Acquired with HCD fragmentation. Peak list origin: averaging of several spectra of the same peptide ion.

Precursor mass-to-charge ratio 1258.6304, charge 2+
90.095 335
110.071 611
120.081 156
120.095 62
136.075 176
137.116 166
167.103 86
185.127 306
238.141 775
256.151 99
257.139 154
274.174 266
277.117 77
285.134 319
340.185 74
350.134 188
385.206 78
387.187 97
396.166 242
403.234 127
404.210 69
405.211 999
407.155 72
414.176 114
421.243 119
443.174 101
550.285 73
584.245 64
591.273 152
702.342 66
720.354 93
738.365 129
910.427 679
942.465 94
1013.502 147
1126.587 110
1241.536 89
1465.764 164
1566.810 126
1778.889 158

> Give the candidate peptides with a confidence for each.
#1 K[Label:13C(6)15N(2)]HFESTPDTPEIIATIHGEGYR[Label:13C(6)15N(4)] | 99%

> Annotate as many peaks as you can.
110.071	immonium H
120.081	immonium F
136.075	immonium Y
185.127	y1
257.139	internal HF-CO
274.174	b2
277.117	internal FE
285.134	internal HF
340.185	internal PEI
350.134	internal EGY
396.166	internal HFE-H2O
403.234	b3-H2O
405.211	y3
407.155	internal GEGY
414.176	internal HFE
421.243	b3
443.174	internal DTPE
550.285	b4
591.273	y5
720.354	b6-H2O
738.365	b6
942.465	y8
1013.502	y9
1126.587	y10
1465.764	y13
1566.810	y14
1778.889	y16